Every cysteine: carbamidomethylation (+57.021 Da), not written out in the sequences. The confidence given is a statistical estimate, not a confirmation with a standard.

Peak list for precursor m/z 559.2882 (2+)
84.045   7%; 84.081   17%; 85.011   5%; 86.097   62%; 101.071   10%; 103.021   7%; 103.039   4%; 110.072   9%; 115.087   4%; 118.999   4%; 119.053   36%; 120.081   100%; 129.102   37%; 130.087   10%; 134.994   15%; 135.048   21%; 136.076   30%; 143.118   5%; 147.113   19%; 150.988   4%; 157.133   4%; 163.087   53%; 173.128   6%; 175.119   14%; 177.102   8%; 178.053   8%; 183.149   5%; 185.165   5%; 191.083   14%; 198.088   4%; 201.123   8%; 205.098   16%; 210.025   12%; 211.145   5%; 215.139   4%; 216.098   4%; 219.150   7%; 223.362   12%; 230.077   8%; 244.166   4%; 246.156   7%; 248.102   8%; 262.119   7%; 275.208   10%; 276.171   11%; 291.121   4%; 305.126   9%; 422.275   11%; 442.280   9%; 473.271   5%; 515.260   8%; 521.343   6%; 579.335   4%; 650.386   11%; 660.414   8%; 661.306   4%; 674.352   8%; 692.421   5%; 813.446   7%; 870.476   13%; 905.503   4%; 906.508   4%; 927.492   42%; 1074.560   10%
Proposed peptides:
1. (carb)-FGGYEVFKK - fairly high
Elemental formula: C54H76N12O14 | Calculated mass: 1116.5604 Da | Precursor error: +1.3 ppm | Explained intensity: 50% | Backbone bonds with an ion: 8 of 8 | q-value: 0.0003 | Protein match: Mitochondrial phosphate carrier protein (MIR1, P23641) | Residues: 91-99 | Protein's organism: Saccharomyces cerevisiae | Measured neutral mass: 1116.562 Da | Stretches of unproven order: none
Peak labels: y1 = 147.113 | y2 = 275.208 | y3 = 422.275 | y4 = 521.343 | y5 = 650.386 | y6 = 813.446 | y7 = 870.476 | y8 = 927.492 | b1 = 191.083 | b2 = 248.102 | b3 = 305.126 | y1-H2O = 129.102 | y1-NH3 = 130.087 | a1 = 163.087 | int. FK = 276.171 | E-H2O immonium = 84.045 | K-NH3 immonium = 84.081 | F immonium = 120.081 | Y immonium = 136.076

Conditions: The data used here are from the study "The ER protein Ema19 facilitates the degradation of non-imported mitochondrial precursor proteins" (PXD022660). Organisms in this study: Chlamydomonas reinhardtii and Saccharomyces cerevisiae. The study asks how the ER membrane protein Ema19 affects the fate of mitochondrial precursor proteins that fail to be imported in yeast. Experimental condition: material: cell lysate; medium: full medium with 2% glucose; extract: GFP-Trap co-immunoprecipitation, on-bead tryptic digest. Peptides were produced with trypsin as the protease. Mass spectrometer used: Q Exactive HF. Fragment m/z values are singly charged equivalents where a charge could be assigned, and as recorded otherwise.